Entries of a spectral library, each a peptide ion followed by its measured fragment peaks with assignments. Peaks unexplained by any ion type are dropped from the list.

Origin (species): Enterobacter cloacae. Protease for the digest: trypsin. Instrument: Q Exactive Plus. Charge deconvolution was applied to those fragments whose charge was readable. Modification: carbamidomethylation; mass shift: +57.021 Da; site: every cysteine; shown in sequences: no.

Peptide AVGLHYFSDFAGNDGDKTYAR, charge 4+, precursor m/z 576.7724
171.113 11 b2
175.119 11 y1
191.118 3 internal FA-CO
219.113 3 internal FA
235.107 7 internal FS
246.156 4 y2
273.135 5 internal HY-CO
301.130 8 internal HY
308.172 26 internal GLH
350.135 6 internal FSD
409.219 10 y3
471.237 10 internal GLHY
478.278 4 b5
510.269 27 y4
638.364 23 y5
641.342 7 b6
706.322 3 y13-H2O++
753.389 6 y6
760.419 4 a7
788.412 5 b7
810.414 55 y7
823.371 4 y15-H2O++
925.437 28 y8
990.471 28 b9
1039.483 21 y9
1079.474 5 y10-NH3
1096.504 100 y10
1137.540 5 b10
1167.541 89 y11
1314.609 29 y12
1429.626 7 y13
1516.666 26 y14
1663.737 25 y15
1808.790 4 y16-H2O
1826.799 25 y16
1963.863 29 y17
2133.972 20 y19
2233.050 4 y20
Confidence: 99%

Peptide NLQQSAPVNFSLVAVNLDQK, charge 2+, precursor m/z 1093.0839
169.097 3 internal AP
200.140 10 a2
228.135 13 b2
242.150 3 internal LQ
257.125 11 internal QQ
258.145 4 y2-NH3
275.172 7 y2
311.172 5 internal PVN
339.167 4 b3-NH3
344.157 3 internal QQS
356.193 19 b3
390.200 5 y3
458.243 4 internal PVNF
484.253 8 b4
503.287 6 y4
553.276 4 b5-H2O
571.285 5 b5
617.326 27 y5
624.310 7 b6-H2O
625.298 10 b6-NH3
642.320 8 b6
658.361 4 internal PVNFSL
716.397 13 y6
787.433 37 y7
886.505 14 y8
999.588 6 y9
1086.621 13 y10
1233.686 10 y11
1347.726 16 y12
1525.823 6 y14-H2O
1543.850 100 y14
1614.882 16 y15
1701.915 21 y16
1812.942 8 y17-NH3
1829.973 7 y17
1940.028 4 y18-H2O
Confidence: 99%

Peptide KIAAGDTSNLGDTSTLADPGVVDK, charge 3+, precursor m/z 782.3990
129.103 50 y1-H2O
147.112 7 y1
254.149 12 internal PGV
262.140 8 y2
274.104 7 internal GDT
361.209 15 y3
468.248 10 internal PGVVD
614.354 100 y6
729.382 13 y7
800.418 23 y8
858.435 23 b9
913.502 8 y9
971.517 12 b10
1014.547 10 y10
1143.567 11 b12
1244.624 11 b13
Confidence: 99%